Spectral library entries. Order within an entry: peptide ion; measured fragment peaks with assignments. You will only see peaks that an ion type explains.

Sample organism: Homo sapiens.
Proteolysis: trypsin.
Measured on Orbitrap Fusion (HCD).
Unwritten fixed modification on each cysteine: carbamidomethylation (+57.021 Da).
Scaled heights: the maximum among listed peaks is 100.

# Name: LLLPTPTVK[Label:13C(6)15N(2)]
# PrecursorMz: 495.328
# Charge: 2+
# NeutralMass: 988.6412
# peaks
173.1286 [8] "internal TV-CO"
199.1073 [9] "internal PT"
199.1805 [100] "a2"
201.1236 [49] "internal TV"
227.1753 [100] "b2"
254.1948 [9] "y2"
325.7022 [19] "y6²⁺"
434.2838 [9] "y4-H2O"
452.2956 [66] "y4"
553.3478 [15] "y5"
632.3875 [18] "y6-H2O"
650.3976 [93] "y6"
763.4833 [52] "y7"
//
Chance of being right: 99%

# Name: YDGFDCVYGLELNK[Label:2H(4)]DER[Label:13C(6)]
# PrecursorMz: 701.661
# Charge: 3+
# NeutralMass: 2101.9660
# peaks
120.0801 [21] "imm F"
136.0756 [100] "imm Y"
251.1008 [21] "a2"
279.0971 [28] "b2"
310.1810 [54] "y2"
623.8279 [32] "y10²⁺"
753.3835 [30] "y12²⁺"
784.4614 [32] "y6"
810.8914 [39] "y13²⁺"
912.9447 [56] "y15²⁺"
970.4449 [27] "y16²⁺"
1083.6010 [68] "y9"
1246.6614 [69] "y10"
//
Chance of being right: 99%

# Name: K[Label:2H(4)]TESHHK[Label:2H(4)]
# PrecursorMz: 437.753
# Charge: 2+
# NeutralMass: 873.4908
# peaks
133.1273 [79] "y1-H2O"
134.1106 [18] "y1-NH3"
151.1378 [11] "y1"
270.1855 [25] "y2-H2O"
275.1248 [11] "internal HH"
288.1960 [30] "y2"
425.2538 [14] "y3"
428.7437 [15] "parent-H2O²⁺"
455.1899 [27] "internal TESH"
512.2877 [15] "y4"
587.3136 [22] "b5"
623.3189 [15] "y5-H2O"
641.3275 [35] "y5"
724.3637 [37] "b6"
742.3787 [100] "y6"
//
Chance of being right: 99%

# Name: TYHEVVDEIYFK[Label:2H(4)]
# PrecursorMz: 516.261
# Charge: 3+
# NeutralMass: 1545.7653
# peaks
120.0808 [13] "imm F"
136.0760 [36] "imm Y"
151.1380 [20] "y1"
217.0809 [19] "internal DE-CO"
245.0771 [21] "internal DE"
267.1088 [34] "internal HE"
298.2076 [60] "y2"
402.1797 [35] "b3"
461.2703 [79] "y3"
531.2185 [85] "b4"
574.3580 [27] "y4"
602.2961 [28] "a5"
630.2860 [100] "b5"
818.4241 [68] "y6"
//
Chance of being right: 99%

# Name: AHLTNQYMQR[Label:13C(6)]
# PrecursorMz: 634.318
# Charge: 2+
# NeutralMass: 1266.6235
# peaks
181.1086 [13] "a2"
181.1389 [10] "y1"
209.1035 [79] "b2"
322.1877 [20] "b3"
731.3615 [11] "y5"
845.4073 [18] "y6"
946.4503 [84] "y7"
1059.5331 [100] "y8"
//
Chance of being right: 99%